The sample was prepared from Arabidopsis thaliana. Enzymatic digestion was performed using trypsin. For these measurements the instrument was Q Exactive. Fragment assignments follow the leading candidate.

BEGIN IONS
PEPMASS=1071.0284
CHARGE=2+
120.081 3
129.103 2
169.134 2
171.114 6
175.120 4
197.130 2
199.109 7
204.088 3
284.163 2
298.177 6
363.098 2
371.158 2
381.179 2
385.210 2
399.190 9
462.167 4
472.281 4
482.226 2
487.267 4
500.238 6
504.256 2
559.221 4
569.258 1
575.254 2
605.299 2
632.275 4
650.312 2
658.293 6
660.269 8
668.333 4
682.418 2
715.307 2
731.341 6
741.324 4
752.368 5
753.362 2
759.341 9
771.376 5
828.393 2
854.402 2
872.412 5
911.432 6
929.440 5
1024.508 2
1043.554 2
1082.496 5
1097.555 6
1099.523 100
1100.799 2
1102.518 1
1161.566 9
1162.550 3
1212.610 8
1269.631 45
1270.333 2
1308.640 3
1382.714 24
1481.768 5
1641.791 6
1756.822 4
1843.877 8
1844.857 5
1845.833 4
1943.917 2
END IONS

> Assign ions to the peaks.
120.081 is imm(F), 169.134 is int(PV-CO), 171.114 is a2, 175.120 is y1, 197.130 is int(PV), 199.109 is b2, 284.163 is int(PVS), 298.177 is b3, 363.098 is int(SDC[+57.0215]), 385.210 is b4, 399.190 is int(PVSD), 462.167 is int(VSDC[+57.0215]), 482.226 is b5-H2O, 500.238 is b5, 504.256 is y4, 559.221 is int(PVSDC[+57.0215]), 605.299 is y5, 632.275 is a6, 658.293 is int(PVSDC[+57.0215]V), 660.269 is b6, 731.341 is a7, 741.324 is b7-H2O, 752.368 is y6, 759.341 is b7, 854.402 is b8-H2O, 872.412 is b8, 911.432 is b9-H2O, 929.440 is b9, 1024.508 is b10-H2O, 1082.496 is y9-NH3, 1099.523 is y9, 1212.610 is y10, 1269.631 is y11, 1382.714 is y12, 1481.768 is y13, 1756.822 is y15, 1843.877 is y16

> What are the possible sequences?
TPVSDC[+57.0215]VIGIPSYFTNSQR (99%)

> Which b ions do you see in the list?
b2, b3, b4, b5, b6, b7, b8 and b9.